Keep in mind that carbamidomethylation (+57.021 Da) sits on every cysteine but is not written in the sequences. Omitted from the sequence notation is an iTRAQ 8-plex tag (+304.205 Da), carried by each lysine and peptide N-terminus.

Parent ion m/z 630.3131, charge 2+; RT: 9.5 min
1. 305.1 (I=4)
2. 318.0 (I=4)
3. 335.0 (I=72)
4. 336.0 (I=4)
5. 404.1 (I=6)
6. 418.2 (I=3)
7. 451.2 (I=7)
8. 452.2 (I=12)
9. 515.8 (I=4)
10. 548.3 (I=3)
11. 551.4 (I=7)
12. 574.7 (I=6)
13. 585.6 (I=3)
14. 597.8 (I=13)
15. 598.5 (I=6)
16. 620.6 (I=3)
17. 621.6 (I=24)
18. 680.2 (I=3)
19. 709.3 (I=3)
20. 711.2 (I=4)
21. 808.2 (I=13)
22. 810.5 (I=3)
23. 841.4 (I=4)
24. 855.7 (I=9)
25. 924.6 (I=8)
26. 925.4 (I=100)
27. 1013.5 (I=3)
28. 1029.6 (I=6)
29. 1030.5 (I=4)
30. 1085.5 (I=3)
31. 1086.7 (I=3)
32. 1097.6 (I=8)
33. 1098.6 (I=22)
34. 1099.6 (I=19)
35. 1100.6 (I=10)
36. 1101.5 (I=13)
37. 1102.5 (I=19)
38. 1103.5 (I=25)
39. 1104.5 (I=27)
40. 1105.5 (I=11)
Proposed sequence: FVCVDCR - confident, 99%
Modified residues: only the fixed ones; Monoisotopic mass: 1258.6105 Da; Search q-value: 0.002; Observed mass: 1258.612 Da
Identified fragments: y2-NH3 318.0 | y2 335.0 | b1 452.2 | b2 551.4 | y5 709.3 | b3 711.2 | y6 808.2 | b4 810.5 | b5 925.4 | b6 1085.5 | b6 isotope 1086.7

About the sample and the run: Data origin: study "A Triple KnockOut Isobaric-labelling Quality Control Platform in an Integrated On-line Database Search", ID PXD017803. The sample is from Saccharomyces cerevisiae. Yeast digests labelled with TMTpro following the SL-TMT protocol; analysed on Orbitrap Fusion/Fusion Lumos by real-time search SPS-MS3 or high-resolution MS2. Digestion: trypsin. Fragmentation was carried out by CID. MS2 resolution: low (0.5 m/z tolerance).